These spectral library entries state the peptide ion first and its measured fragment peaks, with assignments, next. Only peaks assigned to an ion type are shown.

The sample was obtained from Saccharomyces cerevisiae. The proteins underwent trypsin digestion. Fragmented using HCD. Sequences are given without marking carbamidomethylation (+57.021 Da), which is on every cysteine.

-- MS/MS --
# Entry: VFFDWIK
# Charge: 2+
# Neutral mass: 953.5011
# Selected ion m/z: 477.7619
n;Mass;Relative [%];ion
1;84.0813;4;Imm-K-NH3
2;86.0970;18;Imm-L/I
3;88.0399;1;Imm-D
4;120.0816;100;Imm-F
5;129.1032;7;y1-H2O+
6;130.0872;5;y1-NH3+
7;147.1139;12;y1+
8;159.0930;33;Imm-W
9;219.1511;55;a2+
10;242.1882;2;y2-H2O+
11;247.1463;10;b2+
12;260.1992;14;y2+
13;263.1050;4;int. FD
14;267.1518;5;int. FF-CO
15;272.1781;6;int. WI-CO
16;274.1209;3;int. DW-CO
17;295.1470;3;int. FF
18;300.1741;2;int. WI
19;302.1161;7;int. DW
20;410.1749;15;int. FFD
21;415.2015;2;int. DWI
22;446.2803;16;y3+
23;449.1859;28;int. FDW
24;561.3082;10;y4+
25;562.2679;2;int. FDWI
26;596.2554;4;int. FFDW
27;690.3612;1;y5-H2O+
28;708.3773;39;y5+
29;838.4282;1;y6-NH3+
30;855.4458;17;y6+
Probability: 0.99

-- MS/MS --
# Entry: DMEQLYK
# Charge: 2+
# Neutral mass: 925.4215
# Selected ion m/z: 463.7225
n;Mass;Relative [%];ion
1;84.0450;10;Imm-E-H2O
2;84.0814;18;Imm-K-NH3
3;86.0971;25;Imm-L/I
4;88.0400;6;a1+
5;102.0558;15;Imm-E
6;104.0537;4;Imm-M
7;129.1034;25;y1-H2O+
8;130.0874;19;y1-NH3+
9;136.0769;100;Imm-Y
10;147.1142;34;y1+
11;219.0821;27;a2+
12;247.0775;4;b2+
13;310.1796;12;y2+
14;353.1861;4;int. EQL-H2O
15;371.1970;4;int. EQL
16;423.2650;6;y3+
17;534.2981;4;y4-NH3+
18;551.3251;3;y4+
19;662.3579;5;y5-H2O+
20;680.3680;16;y5+
Probability: 0.99